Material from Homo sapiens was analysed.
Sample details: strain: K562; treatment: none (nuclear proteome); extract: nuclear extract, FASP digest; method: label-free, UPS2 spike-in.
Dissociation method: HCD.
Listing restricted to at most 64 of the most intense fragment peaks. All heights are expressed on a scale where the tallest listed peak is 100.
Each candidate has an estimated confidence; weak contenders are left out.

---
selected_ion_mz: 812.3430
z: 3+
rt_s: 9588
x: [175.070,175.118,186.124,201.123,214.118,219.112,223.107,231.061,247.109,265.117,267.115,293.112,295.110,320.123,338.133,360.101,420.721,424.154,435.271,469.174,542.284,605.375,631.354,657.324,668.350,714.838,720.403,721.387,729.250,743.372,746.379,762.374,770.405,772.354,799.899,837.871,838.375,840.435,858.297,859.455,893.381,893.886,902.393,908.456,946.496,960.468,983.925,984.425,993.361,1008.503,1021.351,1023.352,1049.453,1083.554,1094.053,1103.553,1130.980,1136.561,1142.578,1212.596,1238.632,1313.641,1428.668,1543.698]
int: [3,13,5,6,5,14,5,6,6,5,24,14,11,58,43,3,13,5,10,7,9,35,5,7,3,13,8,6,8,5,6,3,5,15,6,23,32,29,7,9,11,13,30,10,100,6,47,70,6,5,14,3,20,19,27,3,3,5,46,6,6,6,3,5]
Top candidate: SSYMYEMDDTEHPEDGIFIR
Posterior probability: 99%
Formula: C105H151N25O38S2; Calculated mass: 2434.0093 Da; From protein: Mitotic checkpoint protein BUB3 (BUB3, O43684); Order not shown by the fragments: P13-E14, G16-I17, F18-I19
Labelled peaks: 175.070 (b_2), 175.118 (y_1), 231.061 (int. DD), 265.117 (int. YE-28), 267.115 (int. YM-28), 293.112 (int. YE), 295.110 (int. YM), 320.123 (b_3-18), 338.133 (b_3), 424.154 (int. MYE), 435.271 (y_3), 469.174 (b_4), 542.284 (y_9^2+), 605.375 (y_5), 657.324 (y_11^2+), 714.838 (y_12^2+), 720.403 (y_6), 772.354 (y_13^2+), 837.871 (y_14^2+), 838.375 (y_14^2+ isotope), 893.381 (y_15-18^2+), 893.886 (y_15-17^2+), 902.393 (y_15^2+), 946.496 (y_8), 983.925 (y_16^2+), 984.425 (y_16^2+ isotope), 1049.453 (y_17^2+), 1083.554 (y_9), 1130.980 (y_18^2+), 1212.596 (y_10), 1313.641 (y_11), 1428.668 (y_12), 1543.698 (y_13)